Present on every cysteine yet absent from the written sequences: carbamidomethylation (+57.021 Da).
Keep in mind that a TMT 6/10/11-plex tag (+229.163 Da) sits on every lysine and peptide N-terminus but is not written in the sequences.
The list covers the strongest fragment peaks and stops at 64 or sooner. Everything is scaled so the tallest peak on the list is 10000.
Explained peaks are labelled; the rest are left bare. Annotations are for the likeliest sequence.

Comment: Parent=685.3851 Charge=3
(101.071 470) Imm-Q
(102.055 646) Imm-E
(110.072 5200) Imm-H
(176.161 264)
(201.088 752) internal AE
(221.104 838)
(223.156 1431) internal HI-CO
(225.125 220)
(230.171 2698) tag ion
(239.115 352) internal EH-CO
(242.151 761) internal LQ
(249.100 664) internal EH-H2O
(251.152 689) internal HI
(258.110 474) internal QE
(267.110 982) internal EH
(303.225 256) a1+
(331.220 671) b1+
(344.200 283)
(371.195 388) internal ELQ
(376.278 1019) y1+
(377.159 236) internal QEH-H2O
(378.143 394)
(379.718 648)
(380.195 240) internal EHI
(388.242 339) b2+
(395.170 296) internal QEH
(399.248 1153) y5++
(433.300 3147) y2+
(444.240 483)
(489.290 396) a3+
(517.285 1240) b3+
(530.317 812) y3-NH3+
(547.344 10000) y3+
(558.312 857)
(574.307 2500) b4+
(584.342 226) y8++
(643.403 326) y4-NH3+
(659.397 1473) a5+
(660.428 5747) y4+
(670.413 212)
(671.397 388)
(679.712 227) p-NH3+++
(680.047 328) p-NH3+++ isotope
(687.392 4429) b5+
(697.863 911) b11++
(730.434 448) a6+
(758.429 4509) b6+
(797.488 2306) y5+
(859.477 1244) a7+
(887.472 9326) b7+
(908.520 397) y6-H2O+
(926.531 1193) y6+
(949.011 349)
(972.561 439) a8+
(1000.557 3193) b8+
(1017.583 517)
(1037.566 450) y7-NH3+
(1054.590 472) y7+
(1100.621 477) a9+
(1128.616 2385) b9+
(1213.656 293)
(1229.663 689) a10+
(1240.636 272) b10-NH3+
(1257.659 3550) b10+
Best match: TGEGLAELQEHINGK, probability 0.99
Modified residues: only the fixed ones | Elemental formula: C83[13C]8H150N22[15N]2O29 | Theoretical neutral mass: 2053.1210 Da | Error: +6.1 ppm | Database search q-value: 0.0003 | From protein: Small ribosomal subunit biogenesis GTPase RsgA (rsgA, B8FS71) | Location: 150-164 | Protein's organism: Desulfitobacterium hafniense | Precursor neutral mass: 2053.133 Da | Order not shown by the fragments: none

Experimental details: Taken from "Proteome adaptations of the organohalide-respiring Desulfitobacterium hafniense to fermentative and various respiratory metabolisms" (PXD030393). Sample: Desulfitobacterium hafniense DCB-2. The sample: strain: DCB-2; material: cells; extract: OFF-Gel peptide fraction; fraction: 03. The digesting enzyme was trypsin. Spectra were acquired by HCD fragmentation; the instrument was Orbitrap Fusion Lumos.